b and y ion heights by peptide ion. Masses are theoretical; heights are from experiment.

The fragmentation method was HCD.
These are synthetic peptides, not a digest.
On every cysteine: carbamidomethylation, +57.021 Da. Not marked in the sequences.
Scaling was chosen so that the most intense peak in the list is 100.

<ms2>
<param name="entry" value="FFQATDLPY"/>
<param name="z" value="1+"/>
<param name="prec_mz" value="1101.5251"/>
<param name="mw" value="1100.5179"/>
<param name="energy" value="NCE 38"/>
<mz>182.081 279.134 295.144 392.218 423.203 494.240 595.287</mz>
<int>8 100 81 4 82 23 4</int>
<assignment>"y1" "y2" "b2" "y3" "b3" "b4" "b5"</assignment>
</ms2>

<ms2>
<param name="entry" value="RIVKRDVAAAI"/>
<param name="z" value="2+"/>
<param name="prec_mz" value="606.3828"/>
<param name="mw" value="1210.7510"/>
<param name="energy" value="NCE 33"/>
<mz>132.102 203.139 270.192 327.232 369.261 384.746 434.280 469.798 505.317 540.835 768.484 942.573 1055.657</mz>
<int>5 10 3 10 5 100 8 11 20 40 5 13 21</int>
<assignment>"y1" "y2" "b2" "b5 2+" "b3" "b6 2+" "b7 2+" "b8 2+" "b9 2+" "b10 2+" "b6" "y9" "y10"</assignment>
</ms2>

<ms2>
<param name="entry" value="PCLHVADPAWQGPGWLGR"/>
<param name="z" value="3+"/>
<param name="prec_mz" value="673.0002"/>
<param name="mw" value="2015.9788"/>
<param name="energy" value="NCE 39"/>
<mz>175.119 232.140 254.620 258.091 266.156 304.155 339.673 343.193 345.224 371.175 371.703 397.187 445.713 481.232 508.234 531.304 588.325 607.302 678.339 685.378 742.399 793.366 870.458 890.419 961.456 1056.537 1147.535</mz>
<int>43 20 3 20 3 5 5 15 23 22 2 45 7 13 49 12 27 24 19 52 100 46 31 3 28 11 3</int>
<assignment>"y1" "y2" "b4 2+" "b2" "y4 2+" "b5 2+" "b6 2+" "y6 2+" "y3" "b3" "y7 2+" "b7 2+" "b8 2+" "b9 2+" "b4" "y4" "y5" "b5" "b6" "y6" "y7" "b7" "y8" "b8" "b9" "y9" "b10"</assignment>
</ms2>

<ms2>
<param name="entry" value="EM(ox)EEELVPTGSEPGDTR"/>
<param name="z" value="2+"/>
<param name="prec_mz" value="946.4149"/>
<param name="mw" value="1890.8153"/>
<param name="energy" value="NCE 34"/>
<mz>175.119 276.167 277.085 406.128 535.170 545.268 664.213 674.310 761.342 777.297 818.364 876.366 919.412 973.418 1016.464 1115.533 1228.617 1357.659 1486.702 1615.745</mz>
<int>4 51 11 7 6 24 5 2 1 4 3 1 3 1 100 12 6 3 1 1</int>
<assignment>"y1" "y2" "b2" "b3" "b4" "y5" "b5" "y6" "y7" "b6" "y8" "b7" "y9" "b8" "y10" "y11" "y12" "y13" "y14" "y15"</assignment>
</ms2>

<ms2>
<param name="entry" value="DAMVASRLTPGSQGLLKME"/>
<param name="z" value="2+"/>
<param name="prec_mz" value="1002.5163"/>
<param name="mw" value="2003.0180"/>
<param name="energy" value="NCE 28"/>
<mz>148.060 187.071 279.101 318.112 407.196 417.180 488.217 520.280 633.364 686.338 690.385 731.350 742.880 758.911 794.430 799.422 818.444 843.964 844.435 863.469 905.476 909.484 928.990 945.003 945.482 1042.535 1059.550 1099.556 1160.598 1186.589 1314.647 1371.669 1484.753 1597.837</mz>
<int>1 2 7 13 39 6 2 16 2 22 8 6 10 1 4 6 2 4 12 3 2 4 74 22 100 2 39 4 4 5 6 4 8 3</int>
<assignment>"y1" "b2" "y2" "b3" "y3" "b4" "b5" "y4" "y5" "b14 2+" "y6" "b7" "b15 2+" "y14 2+" "y15 2+" "b16 2+" "y7" "y16 2+" "b8" "b17 2+" "y8" "y17 2+" "b18 2+" "y18 2+" "b9" "b10" "y10" "b11" "y11" "b12" "b13" "b14" "b15" "b16"</assignment>
</ms2>

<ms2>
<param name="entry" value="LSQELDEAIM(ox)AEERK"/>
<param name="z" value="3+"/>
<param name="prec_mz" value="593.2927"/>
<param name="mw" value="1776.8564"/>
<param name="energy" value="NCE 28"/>
<mz>147.113 201.123 303.214 329.182 390.189 432.257 446.731 458.225 482.250 546.771 561.299 604.285 632.336 660.827 686.336 725.348 779.372 789.377 815.378 832.893 886.415 892.456 963.493 1092.535 1207.562 1320.646</mz>
<int>1 22 6 3 4 4 3 6 6 12 6 32 15 42 5 63 21 47 5 100 3 6 7 6 6 2</int>
<assignment>"y1" "b2" "y2" "b3" "y6 2+" "y3" "y7 2+" "b4" "y8 2+" "y9 2+" "y4" "y10 2+" "y5" "y11 2+" "b6" "y12 2+" "y6" "y13 2+" "b7" "y14 2+" "b8" "y7" "y8" "y9" "y10" "y11"</assignment>
</ms2>

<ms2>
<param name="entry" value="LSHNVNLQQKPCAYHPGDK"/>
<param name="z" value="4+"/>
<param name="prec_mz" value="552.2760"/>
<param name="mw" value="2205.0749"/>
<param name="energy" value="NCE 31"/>
<mz>147.113 185.096 201.123 208.611 277.140 319.161 333.172 338.182 389.714 394.190 416.214 452.225 453.743 474.206 514.589 522.732 551.294 553.273 585.626 586.779 650.809 665.337 669.327 687.330 698.338 710.362 714.838 716.336 745.880 771.380 778.421 787.373 827.412 828.402 877.936 906.479 934.957 947.404 1034.538 1044.457 1172.552</mz>
<int>14 1 10 7 6 11 12 10 6 9 100 16 2 2 2 57 21 14 2 15 14 38 10 6 12 2 12 7 5 20 19 51 8 18 2 8 5 11 6 54 3</int>
<assignment>"y1" "y5 3+" "b2" "y4 2+" "y5 2+" "y3" "b6 2+" "b3" "b7 2+" "y7 2+" "y4" "b4" "b8 2+" "y8 2+" "y13 3+" "y9 2+" "b5" "y5" "y15 3+" "y10 2+" "y11 2+" "b6" "y17 3+" "b18 3+" "y18 3+" "b12 2+" "y12 2+" "y6" "b13 2+" "y13 2+" "b7" "y7" "b14 2+" "y14 2+" "y15 2+" "b8" "y16 2+" "y8" "b9" "y9" "y10"</assignment>
</ms2>

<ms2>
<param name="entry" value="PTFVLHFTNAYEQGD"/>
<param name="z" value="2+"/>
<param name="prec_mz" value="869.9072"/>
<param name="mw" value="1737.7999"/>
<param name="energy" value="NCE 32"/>
<mz>134.045 191.066 199.108 319.125 346.176 445.245 529.277 558.329 564.795 646.327 695.388 842.456 1057.547 1128.584 1291.647 1420.690</mz>
<int>54 26 22 45 29 42 49 22 68 26 52 52 29 100 31 49</int>
<assignment>"y1" "y2" "b2" "y3" "b3" "b4" "b9 2+" "b5" "b10 2+" "b11 2+" "b6" "b7" "b9" "b10" "b11" "b12"</assignment>
</ms2>

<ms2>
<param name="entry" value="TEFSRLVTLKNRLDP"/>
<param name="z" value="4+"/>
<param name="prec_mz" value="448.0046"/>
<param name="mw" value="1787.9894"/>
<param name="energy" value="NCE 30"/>
<mz>116.071 231.098 371.714 471.284 500.283 520.307 563.321 614.326 723.415 742.421 779.957 833.452</mz>
<int>55 42 12 18 10 100 61 50 9 28 8 10</int>
<assignment>"y1" "y2" "y6 2+" "y12 3+" "y4" "y13 3+" "y14 3+" "y5" "b12 2+" "y6" "y13 2+" "b7"</assignment>
</ms2>

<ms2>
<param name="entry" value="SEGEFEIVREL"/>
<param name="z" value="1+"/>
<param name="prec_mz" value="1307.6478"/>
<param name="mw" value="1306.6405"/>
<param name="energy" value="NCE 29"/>
<mz>403.146 417.246 516.314 629.398 679.257 758.441 792.341 891.409 905.509 1047.510 1091.573 1176.553</mz>
<int>5 11 9 40 26 5 20 9 61 34 100 36</int>
<assignment>"b4" "y3" "y4" "y5" "b6" "y6" "b7" "b8" "y7" "b9" "y9" "b10"</assignment>
</ms2>

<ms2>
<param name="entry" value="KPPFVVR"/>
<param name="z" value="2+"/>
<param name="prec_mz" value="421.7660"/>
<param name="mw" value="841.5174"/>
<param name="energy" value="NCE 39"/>
<mz>175.119 226.155 274.187 309.192 357.719 373.256 520.324 617.377 714.430</mz>
<int>23 8 3 29 56 5 14 100 38</int>
<assignment>"y1" "b2" "y2" "y5 2+" "y6 2+" "y3" "y4" "y5" "y6"</assignment>
</ms2>

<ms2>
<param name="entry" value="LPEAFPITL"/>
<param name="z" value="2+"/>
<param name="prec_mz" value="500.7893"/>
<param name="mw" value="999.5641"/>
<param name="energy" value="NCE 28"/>
<mz>132.102 233.150 558.292 655.345 768.429</mz>
<int>83 100 81 38 52</int>
<assignment>"y1" "y2" "b5" "b6" "b7"</assignment>
</ms2>

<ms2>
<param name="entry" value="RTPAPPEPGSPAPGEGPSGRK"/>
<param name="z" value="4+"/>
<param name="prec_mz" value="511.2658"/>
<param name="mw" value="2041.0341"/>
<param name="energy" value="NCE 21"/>
<mz>178.108 213.627 258.156 262.153 272.664 301.174 310.679 351.521 375.201 380.532 423.727 426.246 431.890 442.733 452.238 478.251 495.754 507.255 523.299 526.778 539.606 544.320 570.294 579.799 598.805 601.342 647.331 711.852 749.394 760.379 808.905 884.458 990.500</mz>
<int>1 1 1 24 1 1 15 1 13 1 1 45 85 2 1 1 2 4 5 9 14 1 3 1 7 1 100 4 32 13 1 1 1</int>
<assignment>"b3 2+" "b4 2+" "b2" "b5 2+" "y5 2+" "y6 2+" "b6 2+" "y11 3+" "b7 2+" "y12 3+" "b8 2+" "b4" "y14 3+" "y9 2+" "b9 2+" "y10 2+" "b10 2+" "y16 3+" "b5" "y11 2+" "y17 3+" "y5" "y12 2+" "b12 2+" "y13 2+" "y6" "y14 2+" "y15 2+" "b7" "y16 2+" "y17 2+" "y9" "b10"</assignment>
</ms2>